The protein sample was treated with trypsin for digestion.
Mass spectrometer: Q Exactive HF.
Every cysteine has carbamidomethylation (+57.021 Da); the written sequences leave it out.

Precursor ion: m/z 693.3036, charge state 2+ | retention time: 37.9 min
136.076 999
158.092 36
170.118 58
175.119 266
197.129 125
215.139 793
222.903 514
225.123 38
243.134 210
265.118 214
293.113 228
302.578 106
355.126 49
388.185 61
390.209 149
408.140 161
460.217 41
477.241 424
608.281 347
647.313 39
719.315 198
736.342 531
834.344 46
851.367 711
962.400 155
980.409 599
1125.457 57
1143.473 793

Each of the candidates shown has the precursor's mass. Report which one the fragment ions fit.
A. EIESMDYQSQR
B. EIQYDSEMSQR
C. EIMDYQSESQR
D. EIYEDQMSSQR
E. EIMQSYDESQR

D, sequence EIYEDQMSSQR. b and y ions that find a matching peak: 4 for A, 4 for B, 4 for C, 9 for D and 4 for E.

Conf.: 99%
Ions assigned:
136.076  imm. Y
158.092  y1-NH3+
175.119  y1+
215.139  a2+
225.123  b2-H2O+
243.134  b2+
265.118  int. YE-CO
293.113  int. YE
388.185  b3-H2O+
390.209  y3+
408.140  int. YED
460.217  y4-NH3+
477.241  y4+
608.281  y5+
719.315  y6-NH3+
736.342  y6+
834.344  y7-NH3+
851.367  y7+
962.400  y8-H2O+
980.409  y8+
1125.457  y9-H2O+
1143.473  y9+